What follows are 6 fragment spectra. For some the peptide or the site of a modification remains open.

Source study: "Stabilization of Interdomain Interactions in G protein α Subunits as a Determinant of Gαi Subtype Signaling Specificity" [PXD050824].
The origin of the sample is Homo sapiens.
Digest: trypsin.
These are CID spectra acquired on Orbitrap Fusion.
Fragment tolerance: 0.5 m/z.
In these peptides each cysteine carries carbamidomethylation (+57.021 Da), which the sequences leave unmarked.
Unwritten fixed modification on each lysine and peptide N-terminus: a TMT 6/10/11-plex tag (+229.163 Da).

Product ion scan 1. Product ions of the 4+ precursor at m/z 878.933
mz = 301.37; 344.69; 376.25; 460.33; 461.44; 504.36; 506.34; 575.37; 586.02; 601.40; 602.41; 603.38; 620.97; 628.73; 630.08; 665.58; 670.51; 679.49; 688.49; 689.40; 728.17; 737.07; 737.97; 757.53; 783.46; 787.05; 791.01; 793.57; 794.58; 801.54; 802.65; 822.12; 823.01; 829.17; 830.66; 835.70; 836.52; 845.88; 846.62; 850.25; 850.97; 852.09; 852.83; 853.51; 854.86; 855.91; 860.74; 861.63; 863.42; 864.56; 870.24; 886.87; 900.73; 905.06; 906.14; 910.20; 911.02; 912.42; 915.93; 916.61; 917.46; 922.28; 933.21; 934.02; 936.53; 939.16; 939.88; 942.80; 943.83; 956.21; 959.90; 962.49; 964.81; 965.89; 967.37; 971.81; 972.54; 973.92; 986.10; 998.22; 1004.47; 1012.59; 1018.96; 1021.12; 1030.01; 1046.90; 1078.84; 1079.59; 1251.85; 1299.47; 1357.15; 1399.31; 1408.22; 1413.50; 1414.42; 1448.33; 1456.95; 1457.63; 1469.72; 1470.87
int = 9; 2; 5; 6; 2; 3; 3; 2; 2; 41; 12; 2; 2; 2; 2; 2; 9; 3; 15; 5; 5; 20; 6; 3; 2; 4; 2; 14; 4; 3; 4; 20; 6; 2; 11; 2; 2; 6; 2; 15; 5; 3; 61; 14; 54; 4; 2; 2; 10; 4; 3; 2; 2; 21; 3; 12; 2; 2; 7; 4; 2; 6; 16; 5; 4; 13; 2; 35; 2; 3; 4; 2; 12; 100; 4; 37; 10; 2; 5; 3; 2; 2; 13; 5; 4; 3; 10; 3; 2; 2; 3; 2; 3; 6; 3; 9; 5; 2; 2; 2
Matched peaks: nothing assigned
Putative peptide: no confident match

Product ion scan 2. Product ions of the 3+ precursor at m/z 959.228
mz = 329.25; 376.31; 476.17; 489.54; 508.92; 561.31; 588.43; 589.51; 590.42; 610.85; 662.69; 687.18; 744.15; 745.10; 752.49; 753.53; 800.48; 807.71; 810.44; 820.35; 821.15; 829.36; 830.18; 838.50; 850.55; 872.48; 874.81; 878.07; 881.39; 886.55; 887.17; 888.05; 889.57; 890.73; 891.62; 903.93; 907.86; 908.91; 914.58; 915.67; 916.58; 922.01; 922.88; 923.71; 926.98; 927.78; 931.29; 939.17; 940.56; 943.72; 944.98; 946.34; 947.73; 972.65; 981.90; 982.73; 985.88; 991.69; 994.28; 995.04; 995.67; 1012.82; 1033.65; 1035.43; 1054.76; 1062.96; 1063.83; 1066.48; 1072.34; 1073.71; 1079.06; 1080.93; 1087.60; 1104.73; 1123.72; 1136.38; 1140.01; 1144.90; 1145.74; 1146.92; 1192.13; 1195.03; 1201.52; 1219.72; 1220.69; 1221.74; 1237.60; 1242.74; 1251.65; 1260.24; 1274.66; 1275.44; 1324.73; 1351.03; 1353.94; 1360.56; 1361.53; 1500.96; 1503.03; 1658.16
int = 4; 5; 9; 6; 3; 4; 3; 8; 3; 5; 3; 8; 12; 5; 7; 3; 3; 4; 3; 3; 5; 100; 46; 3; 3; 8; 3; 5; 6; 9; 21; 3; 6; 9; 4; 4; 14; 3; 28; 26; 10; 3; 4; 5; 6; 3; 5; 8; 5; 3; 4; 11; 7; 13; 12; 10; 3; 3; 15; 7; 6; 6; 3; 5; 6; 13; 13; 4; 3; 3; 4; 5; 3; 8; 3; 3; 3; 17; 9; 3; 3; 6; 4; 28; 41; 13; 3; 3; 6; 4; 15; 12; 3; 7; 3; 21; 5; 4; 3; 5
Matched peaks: {"b(1)": 329.25, "y(1)": 376.31, "b(2)": 476.17, "a(3)": 561.31, "y(3)": 588.43, "b(3)": 589.51, "b(3) isotope": 590.42, "y(9)^2+ or b(12)-NH3^2+": 744.15, "y(11)^2+": 829.36, "y(12)^2+": 886.55, "b(5)": 889.57, "y(6)": 914.58, "y(13)^2+": 922.01, "b(6)": 946.34, "b(14)-H2O^2+": 972.65, "b(14)^2+": 981.90, "y(15)^2+": 994.28, "b(7)": 1033.65, "y(16)^2+": 1062.96, "b(8)": 1104.73, "b(17)^2+": 1144.90, "b(9)-H2O": 1201.52, "b(9)": 1219.72, "y(19)^2+": 1274.66}
Putative peptide: VFIYHGSAN(+0.98)GINTKPTQVLK
Confidence: good, 90%
Modifications: deamidation on N9 | Order taken from the database: G10-K14, P15-Q17, V18-L19

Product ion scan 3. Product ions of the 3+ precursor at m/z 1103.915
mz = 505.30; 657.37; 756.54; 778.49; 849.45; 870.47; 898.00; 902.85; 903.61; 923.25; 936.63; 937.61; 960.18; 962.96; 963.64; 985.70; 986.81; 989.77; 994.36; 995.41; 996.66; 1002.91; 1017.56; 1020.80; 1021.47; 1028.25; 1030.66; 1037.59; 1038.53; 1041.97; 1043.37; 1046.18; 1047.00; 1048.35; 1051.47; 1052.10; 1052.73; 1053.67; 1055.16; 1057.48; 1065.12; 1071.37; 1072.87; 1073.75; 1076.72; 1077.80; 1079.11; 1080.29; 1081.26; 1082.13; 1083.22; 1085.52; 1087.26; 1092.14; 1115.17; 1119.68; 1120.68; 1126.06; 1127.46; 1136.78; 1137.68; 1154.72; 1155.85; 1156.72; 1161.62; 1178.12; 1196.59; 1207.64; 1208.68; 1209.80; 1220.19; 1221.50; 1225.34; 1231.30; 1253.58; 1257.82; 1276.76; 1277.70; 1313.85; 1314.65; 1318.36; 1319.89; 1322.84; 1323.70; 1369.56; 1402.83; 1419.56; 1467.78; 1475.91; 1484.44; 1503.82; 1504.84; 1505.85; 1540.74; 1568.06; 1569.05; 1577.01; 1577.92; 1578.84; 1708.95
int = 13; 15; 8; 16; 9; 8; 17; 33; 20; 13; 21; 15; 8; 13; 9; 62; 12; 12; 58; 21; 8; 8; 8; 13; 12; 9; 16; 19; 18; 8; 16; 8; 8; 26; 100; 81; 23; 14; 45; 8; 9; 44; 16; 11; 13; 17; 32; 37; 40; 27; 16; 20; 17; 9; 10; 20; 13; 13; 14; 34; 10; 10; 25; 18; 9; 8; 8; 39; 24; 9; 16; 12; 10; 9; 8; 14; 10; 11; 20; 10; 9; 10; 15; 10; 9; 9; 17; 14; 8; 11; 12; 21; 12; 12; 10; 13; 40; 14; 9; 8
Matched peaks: {"y(2)": 505.30, "b(4)": 657.37, "b(5)": 756.54, "y(5)": 778.49, "y(6)": 849.45, "y(13)^2+": 898.00, "y(7)": 936.63, "y(7) isotope": 937.61, "y(14)^2+": 962.96, "b(14)-H2O^2+": 985.70, "b(14)^2+": 994.36, "y(8)": 1037.59, "b(15)^2+": 1052.10, "y(16)^2+": 1077.80, "y(9)-NH3": 1119.68, "y(9)-NH3 isotope": 1120.68, "y(17)^2+": 1127.46, "y(9)": 1136.78, "y(9) isotope": 1137.68, "y(10)": 1207.64, "y(10) isotope": 1208.68, "y(19)^2+": 1220.19, "b(19)^2+": 1231.30, "b(10)": 1257.82, "y(20)^2+": 1277.70, "y(11)": 1322.84, "y(11) isotope": 1323.70, "b(24)^2+": 1467.78, "y(24)^2+": 1484.44}
Putative peptide: IEANVN(+0.98)SVVTEEKDDAVTSAGSEEK
Confidence: speculative, 35%
Could also be: IEANVNSVVTEEKDDAVTSAGSEEK at M+1 (speculative, 25%); something else (tentative, 40%)

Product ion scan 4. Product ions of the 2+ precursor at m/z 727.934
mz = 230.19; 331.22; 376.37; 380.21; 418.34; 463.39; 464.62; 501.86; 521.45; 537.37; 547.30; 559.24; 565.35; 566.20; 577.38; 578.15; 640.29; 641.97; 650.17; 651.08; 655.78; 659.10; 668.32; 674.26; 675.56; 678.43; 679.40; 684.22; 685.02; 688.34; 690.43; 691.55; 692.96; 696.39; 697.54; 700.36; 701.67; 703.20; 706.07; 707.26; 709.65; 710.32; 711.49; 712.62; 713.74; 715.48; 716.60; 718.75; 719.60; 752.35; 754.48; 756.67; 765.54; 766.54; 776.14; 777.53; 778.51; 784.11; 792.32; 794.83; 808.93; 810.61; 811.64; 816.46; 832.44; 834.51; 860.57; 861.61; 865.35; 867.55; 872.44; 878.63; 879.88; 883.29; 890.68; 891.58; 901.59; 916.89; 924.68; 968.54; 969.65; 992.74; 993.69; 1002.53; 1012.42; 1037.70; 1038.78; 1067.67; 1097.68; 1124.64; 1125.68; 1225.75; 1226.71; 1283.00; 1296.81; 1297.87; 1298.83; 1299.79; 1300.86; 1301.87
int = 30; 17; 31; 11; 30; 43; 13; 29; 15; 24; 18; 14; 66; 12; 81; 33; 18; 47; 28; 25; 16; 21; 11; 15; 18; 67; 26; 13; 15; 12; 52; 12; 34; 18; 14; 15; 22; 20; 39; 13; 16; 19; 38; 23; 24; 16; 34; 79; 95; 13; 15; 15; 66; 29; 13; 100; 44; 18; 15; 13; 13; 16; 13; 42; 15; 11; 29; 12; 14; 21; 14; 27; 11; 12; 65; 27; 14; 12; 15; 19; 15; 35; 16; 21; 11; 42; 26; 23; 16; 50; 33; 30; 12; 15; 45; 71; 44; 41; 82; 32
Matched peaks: {"b(1)": 331.22, "y(1)": 376.37, "b(2)": 418.34, "y(2)": 463.39, "a(3)": 537.37, "b(3)-H2O": 547.30, "b(3)": 565.35, "b(3) isotope": 566.20, "y(3)": 577.38, "b(4)": 678.43, "b(4) isotope": 679.40, "y(4)": 690.43, "y(4) isotope": 691.55, "precursor-H2O^2+": 718.75, "b(5)": 765.54, "b(5) isotope": 766.54, "y(5)": 777.53, "y(5) isotope": 778.51, "b(6)-H2O": 860.57, "b(6)-H2O isotope": 861.61, "b(6)": 878.63, "y(6)": 890.68, "y(6) isotope": 891.58, "b(7)": 992.74, "b(7) isotope": 993.69, "y(7)": 1037.70, "y(7) isotope": 1038.78, "y(8)": 1124.64, "y(8) isotope": 1125.68}
Putative peptide: TSFLSINSK
Confidence: firm, 99%
Modifications: only the fixed ones | Order taken from the database: none

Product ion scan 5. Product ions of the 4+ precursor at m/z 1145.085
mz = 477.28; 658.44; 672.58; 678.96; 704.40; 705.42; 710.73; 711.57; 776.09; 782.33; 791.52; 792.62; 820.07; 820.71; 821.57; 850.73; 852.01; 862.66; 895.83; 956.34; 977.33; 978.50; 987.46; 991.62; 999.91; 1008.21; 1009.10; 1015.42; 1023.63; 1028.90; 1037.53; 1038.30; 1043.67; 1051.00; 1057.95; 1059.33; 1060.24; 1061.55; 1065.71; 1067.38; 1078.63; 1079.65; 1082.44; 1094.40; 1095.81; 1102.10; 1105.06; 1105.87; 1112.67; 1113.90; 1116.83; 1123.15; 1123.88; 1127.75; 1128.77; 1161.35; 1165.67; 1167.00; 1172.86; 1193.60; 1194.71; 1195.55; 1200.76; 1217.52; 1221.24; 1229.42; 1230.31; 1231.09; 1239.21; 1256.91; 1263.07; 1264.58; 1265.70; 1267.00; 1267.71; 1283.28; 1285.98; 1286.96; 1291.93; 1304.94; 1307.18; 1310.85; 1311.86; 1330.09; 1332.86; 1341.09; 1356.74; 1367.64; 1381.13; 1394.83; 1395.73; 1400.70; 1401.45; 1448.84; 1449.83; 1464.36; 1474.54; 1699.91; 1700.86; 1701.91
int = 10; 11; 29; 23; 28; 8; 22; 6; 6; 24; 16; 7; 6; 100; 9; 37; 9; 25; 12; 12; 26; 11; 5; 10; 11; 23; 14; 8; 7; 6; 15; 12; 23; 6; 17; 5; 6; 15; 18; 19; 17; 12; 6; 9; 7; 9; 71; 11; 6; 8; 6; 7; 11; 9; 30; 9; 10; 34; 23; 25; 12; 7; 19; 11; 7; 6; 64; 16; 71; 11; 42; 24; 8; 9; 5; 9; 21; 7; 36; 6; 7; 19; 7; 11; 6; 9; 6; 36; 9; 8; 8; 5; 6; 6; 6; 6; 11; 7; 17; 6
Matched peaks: {"y(2)": 477.28, "b(4)": 658.44, "b(8)^2+": 678.96, "y(5)": 704.40, "y(5) isotope": 705.42, "y(6)": 791.52, "y(6) isotope": 792.62, "b(12)^2+": 1008.21, "y(9)-NH3": 1061.55, "b(13)^2+": 1065.71, "y(9)": 1078.63, "y(9) isotope": 1079.65, "b(24)^3+": 1105.06, "b(6)": 1112.67, "b(25)^3+": 1128.77, "y(21)-H2O^2+": 1165.67, "b(26)^3+": 1167.00, "b(15)^2+": 1172.86, "y(10)": 1193.60, "y(10) isotope": 1194.71, "b(16)^2+": 1230.31, "b(28)^3+": 1239.21, "y(11)": 1264.58, "y(11) isotope": 1265.70, "b(30)^3+": 1291.93, "b(31)^3+": 1310.85, "b(8)": 1356.74, "y(25)^2+": 1367.64, "y(13)": 1448.84, "y(13) isotope": 1449.83, "b(20)^2+": 1464.36}
Putative peptide: SLVEPKEDEKGDDVDDPENQNSALADTDASGGLTK at M+1
Confidence: fair, 80%
Could also be: SLVEPKEDEKGDDVDDPEN(+0.98)QNSALADTDASGGLTK (speculative, 5%); something else (speculative, 15%)

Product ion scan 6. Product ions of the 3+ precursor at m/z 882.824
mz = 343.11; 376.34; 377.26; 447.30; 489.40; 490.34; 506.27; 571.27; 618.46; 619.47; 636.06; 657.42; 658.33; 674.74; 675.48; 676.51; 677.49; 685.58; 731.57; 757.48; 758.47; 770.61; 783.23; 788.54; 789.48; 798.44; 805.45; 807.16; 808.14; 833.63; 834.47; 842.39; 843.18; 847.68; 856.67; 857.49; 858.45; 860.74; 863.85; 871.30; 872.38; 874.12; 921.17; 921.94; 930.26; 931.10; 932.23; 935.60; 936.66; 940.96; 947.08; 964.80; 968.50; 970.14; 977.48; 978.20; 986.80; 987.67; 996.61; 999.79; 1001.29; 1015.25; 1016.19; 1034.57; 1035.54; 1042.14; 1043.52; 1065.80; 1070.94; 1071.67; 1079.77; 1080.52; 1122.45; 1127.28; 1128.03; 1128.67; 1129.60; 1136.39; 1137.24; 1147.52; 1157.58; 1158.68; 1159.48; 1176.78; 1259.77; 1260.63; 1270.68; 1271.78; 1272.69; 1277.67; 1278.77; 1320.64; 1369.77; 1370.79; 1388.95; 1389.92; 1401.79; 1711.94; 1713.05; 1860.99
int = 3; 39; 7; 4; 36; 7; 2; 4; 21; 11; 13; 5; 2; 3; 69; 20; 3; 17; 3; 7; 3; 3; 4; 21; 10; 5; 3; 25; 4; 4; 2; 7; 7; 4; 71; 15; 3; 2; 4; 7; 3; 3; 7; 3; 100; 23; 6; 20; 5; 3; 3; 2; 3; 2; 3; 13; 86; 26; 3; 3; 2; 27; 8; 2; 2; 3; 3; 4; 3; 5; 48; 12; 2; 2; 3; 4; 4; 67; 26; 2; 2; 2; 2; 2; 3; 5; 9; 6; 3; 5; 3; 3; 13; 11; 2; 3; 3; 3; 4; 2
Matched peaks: {"y(1)": 376.34, "y(1) isotope": 377.26, "y(2)": 489.40, "y(2) isotope": 490.34, "y(3)": 618.46, "y(3) isotope": 619.47, "b(9)^2+": 636.06, "y(4)-H2O": 657.42, "y(4)-H2O isotope": 658.33, "y(4)": 675.48, "y(4) isotope": 676.51, "b(10)^2+": 685.58, "b(4)": 757.48, "b(4) isotope": 758.47, "y(5)-H2O": 770.61, "y(5)": 788.54, "y(5) isotope": 789.48, "b(12)^2+": 807.16, "b(13)^2+": 856.67, "b(14)^2+": 930.26, "y(6)": 935.60, "y(6) isotope": 936.66, "b(6)-H2O": 968.50, "b(15)^2+": 986.80, "b(16)^2+": 1015.25, "b(7)": 1043.52, "b(17)^2+": 1079.77, "a(8)": 1129.60, "b(18)^2+": 1136.39, "b(8)": 1157.58, "y(9)-H2O": 1259.77, "b(9)": 1270.68, "b(9) isotope": 1271.78, "y(9)": 1277.67, "y(9) isotope": 1278.77, "b(10)": 1369.77, "b(10) isotope": 1370.79, "b(13)": 1711.94, "b(13) isotope": 1713.05}
Putative peptide: IDLWNN(+0.98)GNLVQDVFLGEIK
Confidence: tentative, 60%
Could also be: IDLWNNGN(+0.98)LVQDVFLGEIK (speculative, 20%); IDLWN(+0.98)NGNLVQDVFLGEIK (speculative, 5%)